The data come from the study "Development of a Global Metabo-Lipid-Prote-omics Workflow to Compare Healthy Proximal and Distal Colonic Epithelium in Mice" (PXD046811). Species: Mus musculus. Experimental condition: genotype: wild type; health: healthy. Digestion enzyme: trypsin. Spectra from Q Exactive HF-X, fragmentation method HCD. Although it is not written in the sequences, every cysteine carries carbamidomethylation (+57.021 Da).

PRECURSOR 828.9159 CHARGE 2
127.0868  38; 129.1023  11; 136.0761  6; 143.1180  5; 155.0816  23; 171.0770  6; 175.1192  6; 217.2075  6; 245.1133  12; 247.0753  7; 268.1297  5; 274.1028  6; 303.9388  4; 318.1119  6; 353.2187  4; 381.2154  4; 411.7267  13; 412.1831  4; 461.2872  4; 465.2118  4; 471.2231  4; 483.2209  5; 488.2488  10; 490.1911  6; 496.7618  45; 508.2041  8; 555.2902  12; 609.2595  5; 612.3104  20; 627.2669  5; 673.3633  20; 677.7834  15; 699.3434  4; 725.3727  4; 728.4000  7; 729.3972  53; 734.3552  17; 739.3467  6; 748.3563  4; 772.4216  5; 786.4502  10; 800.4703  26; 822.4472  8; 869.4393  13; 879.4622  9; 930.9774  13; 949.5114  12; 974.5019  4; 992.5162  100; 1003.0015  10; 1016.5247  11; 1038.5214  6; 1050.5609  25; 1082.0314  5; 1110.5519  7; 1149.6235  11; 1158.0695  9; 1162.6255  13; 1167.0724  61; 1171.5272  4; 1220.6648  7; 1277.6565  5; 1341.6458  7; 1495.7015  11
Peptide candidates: {"DGTYAVTYIPDKTGR": "90%"}
Modified residues: none
Theoretical neutral mass: 1655.8155 Da
Precursor error: +1.1 ppm
Share of listed intensity explained: 15%
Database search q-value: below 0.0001
From protein: Filamin-B (Flnb, Q80X90)
Position in protein: 1573-1587
Precursor neutral mass: 1655.817 Da
Annotation: [(175.1192, "y1"), (461.2872, "y4"), (673.3633, "y6"), (786.4502, "y7"), (949.5114, "y8"), (1050.5609, "y9"), (1149.6235, "y10"), (1220.6648, "y11"), (274.1028, "b3"), (508.2041, "b5"), (490.1911, "b5-H2O"), (136.0761, "imm Y")]